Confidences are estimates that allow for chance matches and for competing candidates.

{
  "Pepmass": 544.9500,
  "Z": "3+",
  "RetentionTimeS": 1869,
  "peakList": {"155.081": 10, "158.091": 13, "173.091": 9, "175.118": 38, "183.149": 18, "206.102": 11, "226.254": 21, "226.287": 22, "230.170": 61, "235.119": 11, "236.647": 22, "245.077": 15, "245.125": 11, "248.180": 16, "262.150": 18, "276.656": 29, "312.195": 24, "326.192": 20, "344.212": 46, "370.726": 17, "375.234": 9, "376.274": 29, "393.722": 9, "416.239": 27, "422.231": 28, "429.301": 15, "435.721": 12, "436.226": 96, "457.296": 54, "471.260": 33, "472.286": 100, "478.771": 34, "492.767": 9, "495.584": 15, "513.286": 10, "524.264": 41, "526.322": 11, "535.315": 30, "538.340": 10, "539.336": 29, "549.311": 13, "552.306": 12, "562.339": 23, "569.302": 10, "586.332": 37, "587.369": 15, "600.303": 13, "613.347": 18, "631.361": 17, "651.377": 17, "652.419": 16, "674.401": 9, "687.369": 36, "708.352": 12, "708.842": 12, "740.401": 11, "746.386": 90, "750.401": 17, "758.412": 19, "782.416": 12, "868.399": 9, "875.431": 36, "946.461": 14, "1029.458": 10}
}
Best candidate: (tmt)-NLSSDEATNPISR
Confidence in the match: 99%
Modifications: a TMT 6/10/11-plex tag on the N-terminus
Formula: C64[13C]4H114N19[15N]O26
Mass error: -2.2 ppm
Matched intensity: 48%
Bonds covered: 11 of 12
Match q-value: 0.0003
Protein: FMR1-interacting protein NUFIP2 (NUFIP2, Q7Z417)
Residues: 110-122
Species: Homo sapiens
Ions assigned: internal AT-H2O 155.081; y1-NH3 158.091; internal AT 173.091; y1 175.118; whole tag 230.170; y4++ 236.647; internal DE 245.077; y2-NH3 245.125; y2 262.150; b1 344.212; y3 375.234; a2 429.301; y8-NH3++ 435.721; b2 457.296; y4 472.286; b3-H2O 526.322; y5-NH3 569.302; y5 586.332; b4-H2O 613.347; b4 631.361; y6 687.369; y7-H2O 740.401; b5 746.386; y7 758.412; b6 875.431; b7 946.461

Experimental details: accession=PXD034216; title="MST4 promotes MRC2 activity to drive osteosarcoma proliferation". In terms of species, the sample is from Homo sapiens. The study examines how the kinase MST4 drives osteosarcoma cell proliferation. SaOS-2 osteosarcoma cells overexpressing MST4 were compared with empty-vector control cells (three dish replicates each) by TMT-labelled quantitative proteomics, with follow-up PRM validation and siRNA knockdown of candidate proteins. Experimental condition: strain: SaOS-2; material: osteosarcoma cells; tmt mix: MST4 overexpression and empty vector control, three replicates each. Proteins were subjected to digestion with trypsin. Run on Orbitrap Fusion, fragmented with HCD.